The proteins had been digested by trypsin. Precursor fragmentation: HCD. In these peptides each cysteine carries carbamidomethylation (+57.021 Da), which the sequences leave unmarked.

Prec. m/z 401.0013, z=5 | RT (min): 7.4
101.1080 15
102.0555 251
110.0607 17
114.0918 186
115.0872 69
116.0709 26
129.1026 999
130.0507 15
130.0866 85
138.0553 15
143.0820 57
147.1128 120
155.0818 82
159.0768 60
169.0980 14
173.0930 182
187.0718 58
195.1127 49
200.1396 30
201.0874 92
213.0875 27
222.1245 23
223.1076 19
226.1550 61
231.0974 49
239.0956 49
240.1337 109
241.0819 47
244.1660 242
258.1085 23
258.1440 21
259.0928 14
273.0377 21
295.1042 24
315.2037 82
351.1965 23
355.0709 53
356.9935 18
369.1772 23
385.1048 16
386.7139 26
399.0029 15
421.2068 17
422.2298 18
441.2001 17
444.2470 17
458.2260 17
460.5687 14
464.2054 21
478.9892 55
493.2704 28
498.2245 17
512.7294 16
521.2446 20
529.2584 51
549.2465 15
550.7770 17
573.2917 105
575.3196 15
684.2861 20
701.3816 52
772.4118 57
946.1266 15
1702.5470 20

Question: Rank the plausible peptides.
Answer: AEEKEGEKDAAAAKEEAPK
How sure: 0.99

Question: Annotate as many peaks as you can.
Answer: [(147.1128, "y(1)+"), (244.1660, "y(2)+"), (315.2037, "y(3)+"), (444.2470, "y(4)+"), (573.2917, "y(5)+"), (701.3816, "y(6)+"), (351.1965, "y(6)++"), (772.4118, "y(7)+"), (386.7139, "y(7)++"), (258.1440, "y(7)+++"), (422.2298, "y(8)++"), (493.2704, "y(10)++"), (550.7770, "y(11)++"), (201.0874, "b(2)+"), (458.2260, "b(4)+"), (129.1026, "y(1)-H2O+"), (130.0866, "y(1)-NH3+"), (226.1550, "y(2)-H2O+"), (441.2001, "b(4)-NH3+"), (173.0930, "a(2)+"), (258.1085, "int. DAA"), (101.1080, "Imm-K"), (102.0555, "Imm-E")]